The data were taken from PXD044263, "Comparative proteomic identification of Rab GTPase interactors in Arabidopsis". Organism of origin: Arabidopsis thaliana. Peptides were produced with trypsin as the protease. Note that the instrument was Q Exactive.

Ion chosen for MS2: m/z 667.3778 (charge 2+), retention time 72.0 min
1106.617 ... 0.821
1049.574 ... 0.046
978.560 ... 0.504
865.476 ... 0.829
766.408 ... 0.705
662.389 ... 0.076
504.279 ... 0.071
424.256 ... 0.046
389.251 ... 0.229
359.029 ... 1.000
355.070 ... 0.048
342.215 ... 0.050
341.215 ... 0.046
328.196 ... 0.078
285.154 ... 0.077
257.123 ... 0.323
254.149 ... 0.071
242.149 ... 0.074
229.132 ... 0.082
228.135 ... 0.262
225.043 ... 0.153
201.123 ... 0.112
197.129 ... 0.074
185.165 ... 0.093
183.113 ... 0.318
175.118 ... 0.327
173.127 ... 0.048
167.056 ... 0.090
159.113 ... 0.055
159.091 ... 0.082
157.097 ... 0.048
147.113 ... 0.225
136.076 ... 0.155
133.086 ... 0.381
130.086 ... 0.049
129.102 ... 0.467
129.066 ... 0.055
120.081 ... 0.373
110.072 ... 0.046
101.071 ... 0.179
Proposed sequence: GAVGALVVYDITR
Reliability: 99%
PTMs: none | Elemental formula: C60H100N16O18 | Precursor error: +0.7 ppm | Explained intensity: 55% | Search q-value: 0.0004 | Stretches of unproven order: G1-A2, V8-Y9, I11-T12
Explained peaks: 101.071 a2, 129.066 b2, 129.102 internal VG-CO, 136.076 imm. Y, 157.097 internal VG, 175.118 y1, 228.135 b3, 242.149 internal GAL, 285.154 b4, 341.215 internal VGAL, 389.251 y3, 504.279 y4, 766.408 y6, 865.476 y7, 978.560 y8, 1106.617 y10